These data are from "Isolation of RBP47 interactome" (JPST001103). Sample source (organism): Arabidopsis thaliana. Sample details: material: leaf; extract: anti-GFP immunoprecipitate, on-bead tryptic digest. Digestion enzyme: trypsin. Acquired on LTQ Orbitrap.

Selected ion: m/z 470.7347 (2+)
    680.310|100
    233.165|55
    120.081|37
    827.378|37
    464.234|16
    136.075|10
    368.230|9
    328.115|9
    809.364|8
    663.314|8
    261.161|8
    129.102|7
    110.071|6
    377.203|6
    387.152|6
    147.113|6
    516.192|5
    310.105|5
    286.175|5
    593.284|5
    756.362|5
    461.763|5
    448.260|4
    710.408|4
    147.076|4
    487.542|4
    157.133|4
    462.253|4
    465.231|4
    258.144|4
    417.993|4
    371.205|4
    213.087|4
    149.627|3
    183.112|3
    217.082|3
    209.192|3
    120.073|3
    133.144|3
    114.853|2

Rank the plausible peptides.
LFSESTEK
Probability: 0.99

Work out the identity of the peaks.
680.310 -> y6 | 233.165 -> a2 | 120.081 -> imm. F | 827.378 -> y7 | 464.234 -> y4 | 809.364 -> y7-18 | 261.161 -> b2 | 129.102 -> y1-18 | 377.203 -> y3 | 147.113 -> y1 | 593.284 -> y5 | 258.144 -> y2-18 | 217.082 -> int SE